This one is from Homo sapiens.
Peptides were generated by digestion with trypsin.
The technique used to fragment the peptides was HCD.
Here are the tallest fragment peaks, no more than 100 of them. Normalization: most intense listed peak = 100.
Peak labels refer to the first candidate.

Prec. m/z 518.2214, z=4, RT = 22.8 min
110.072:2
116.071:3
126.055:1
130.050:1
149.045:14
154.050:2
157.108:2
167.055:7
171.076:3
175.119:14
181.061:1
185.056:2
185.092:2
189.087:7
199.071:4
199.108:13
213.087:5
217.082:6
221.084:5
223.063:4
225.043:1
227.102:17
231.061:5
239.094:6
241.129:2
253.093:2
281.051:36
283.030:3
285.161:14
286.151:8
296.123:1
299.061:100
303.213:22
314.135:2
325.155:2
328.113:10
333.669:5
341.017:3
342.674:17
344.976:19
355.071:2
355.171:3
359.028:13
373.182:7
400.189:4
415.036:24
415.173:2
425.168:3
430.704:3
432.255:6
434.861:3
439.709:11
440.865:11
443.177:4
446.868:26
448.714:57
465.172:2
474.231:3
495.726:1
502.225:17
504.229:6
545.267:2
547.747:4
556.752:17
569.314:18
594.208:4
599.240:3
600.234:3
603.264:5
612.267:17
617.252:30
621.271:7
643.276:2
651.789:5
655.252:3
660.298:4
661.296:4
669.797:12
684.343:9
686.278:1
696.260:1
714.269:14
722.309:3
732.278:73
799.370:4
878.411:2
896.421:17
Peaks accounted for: 110.072 = Imm-H | 157.108 = y1-H2O | 175.119 = y1 | 185.092 = int. DP-CO | 189.087 = int. ES-CO | 199.071 = int. ES-H2O | 199.108 = int. PE-CO | 213.087 = int. DP | 217.082 = int. ES | 227.102 = int. PE | 231.061 = int. DD | 253.093 = int. DH | 285.161 = y4++ | 286.151 = b2 | 296.123 = int. PES-H2O | 303.213 = y2 | 314.135 = int. PES | 328.113 = int. DDP | 333.669 = y5-H2O++ | 342.674 = y5++ | 355.171 = b3-H2O | 373.182 = b3 | 400.189 = y6++ | 415.173 = b7++ | 432.255 = y3 | 439.709 = y7-H2O++ | 443.177 = int. PESE | 446.868 = y11+++ | 448.714 = y7++ | 465.172 = int. PDDH | 474.231 = a4 | 502.225 = b4 | 504.229 = y8-H2O++ | 547.747 = y9-H2O++ | 556.752 = y9++ | 569.314 = y4 | 599.240 = b5-H2O | 612.267 = y10-H2O++ | 617.252 = b5 | 621.271 = y10++ | 655.252 = int. PESEPD | 669.797 = y11++ | 684.343 = y5 | 714.269 = b6-H2O | 722.309 = int. PDDHEK | 732.278 = b6 | 799.370 = y6 | 878.411 = y7-H2O | 896.421 = y7
Potential peptides:
  RESEDDPESEPDDHEKR | 0.99
Molecular formula: C81H124N26O38
Error: -0.2 ppm
Share of listed intensity explained: 64%
From protein: Intron Large complex component GCFC2 (GCFC2, P16383)
Position in protein: 172-188
Protein's organism: Homo sapiens